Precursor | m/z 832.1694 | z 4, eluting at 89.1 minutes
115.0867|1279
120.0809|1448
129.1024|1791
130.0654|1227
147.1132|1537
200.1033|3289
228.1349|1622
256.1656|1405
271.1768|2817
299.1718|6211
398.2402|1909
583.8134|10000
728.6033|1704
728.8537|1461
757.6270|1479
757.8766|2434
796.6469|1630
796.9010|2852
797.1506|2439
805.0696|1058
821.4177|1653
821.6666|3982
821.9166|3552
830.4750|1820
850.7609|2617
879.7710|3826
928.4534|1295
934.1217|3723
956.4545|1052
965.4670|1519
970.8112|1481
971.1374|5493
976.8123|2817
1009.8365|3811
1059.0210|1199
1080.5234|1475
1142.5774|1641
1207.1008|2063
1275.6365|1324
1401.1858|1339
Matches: {"(carb)-VGVVQYSHEGTFEAIRLDDERVNSLSSFK": "40%"}
Observed mass: 3324.648 Da
Fragment ions: {"115.09": "a1", "120.08": "Imm-F", "129.10": "y1-18", "147.11": "y1", "200.10": "b2", "228.13": "internal-VQ", "256.17": "internal-GVV", "271.18": "a3", "299.17": "b3", "398.24": "b4", "583.81": "y10^2+", "757.63": "y26^4+", "757.88": "y26^4+ iso1", "796.65": "y28^4+", "796.90": "y28^4+ iso1", "797.15": "y28^4+ iso2", "805.07": "y21^3+", "850.76": "y22^3+", "879.77": "y23^3+", "934.12": "y24^3+", "976.81": "y25^3+", "1009.84": "y26^3+", "1080.52": "b19^2+", "1142.58": "y20^2+", "1207.10": "y21^2+", "1275.64": "y22^2+"}

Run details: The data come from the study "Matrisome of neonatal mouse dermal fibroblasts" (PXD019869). Sample source (organism): Mus musculus. The study compares the protein composition of extracellular matrices deposited in vitro by neonatal mouse dermal fibroblasts from wild-type, Spag17 heterozygous and Spag17 knockout mice. Cell-derived matrices were decellularized and analysed by label-free LC-MS/MS proteomics. Experimental condition: material: extracellular matrix deposited by neonatal dermal fibroblasts; genotype: wild type; extract: decellularized matrix, urea solubilized, deglycosylated, Lys-C/trypsin digest. The digest was prepared with trypsin. What were the spectra measured on? LTQ Orbitrap Velos.